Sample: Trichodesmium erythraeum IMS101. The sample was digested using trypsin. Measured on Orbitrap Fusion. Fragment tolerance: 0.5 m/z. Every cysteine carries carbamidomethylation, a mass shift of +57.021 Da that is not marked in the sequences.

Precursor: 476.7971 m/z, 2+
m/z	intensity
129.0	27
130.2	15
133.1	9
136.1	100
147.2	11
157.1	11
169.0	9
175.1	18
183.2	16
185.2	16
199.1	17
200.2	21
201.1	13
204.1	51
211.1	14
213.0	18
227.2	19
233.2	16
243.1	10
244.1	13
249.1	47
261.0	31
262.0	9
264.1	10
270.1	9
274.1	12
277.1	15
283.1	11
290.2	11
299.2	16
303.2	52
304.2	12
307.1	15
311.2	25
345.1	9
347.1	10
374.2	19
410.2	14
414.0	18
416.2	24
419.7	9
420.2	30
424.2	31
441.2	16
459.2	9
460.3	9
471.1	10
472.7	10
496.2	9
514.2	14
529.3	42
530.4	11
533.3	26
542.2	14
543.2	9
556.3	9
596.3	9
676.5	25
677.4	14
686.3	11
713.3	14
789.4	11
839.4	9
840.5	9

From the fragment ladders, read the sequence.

Given a precursor m/z of 476.7971 and a charge of 2+, the neutral mass equals 951.580 Da.

The y-ion series, read from the C-terminus, with a start of 19.018 (water plus a proton):
y1 147.2: +128.2 = K/Q
y2 204.1: +56.9 = G
y3 303.2: +99.1 = V
y4 416.2: +113.0 = L/I
y5 529.3: +113.1 = L/I
y6 676.5: +147.2 = F
y7 839.4: +162.9 = Y
From the last y ion to the whole peptide (MH+): 113.2 = L/I

The b ions, taken from the N-terminus, build up from a proton (1.007):
b2 277.1: +276.1 = a gap, perhaps E + F, or E + M(+15.99), or L/I + Y
b3 424.2: +147.1 = F

The matched peptide is LYFLIVGK, calculated mass 951.579 Da. Caveat: nothing in these steps tells L from I or K from Q.

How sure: firm, 99%
Peak annotations:
m/z 129.0: y1-H2O
m/z 136.1: imm Y
m/z 147.2: y1
m/z 204.1: y2
m/z 249.1: a2
m/z 277.1: b2
m/z 303.2: y3
m/z 416.2: y4
m/z 420.2: y7(2+)
m/z 424.2: b3
m/z 529.3: y5
m/z 530.4: y5 M+1
m/z 676.5: y6
m/z 677.4: y6 M+1
m/z 839.4: y7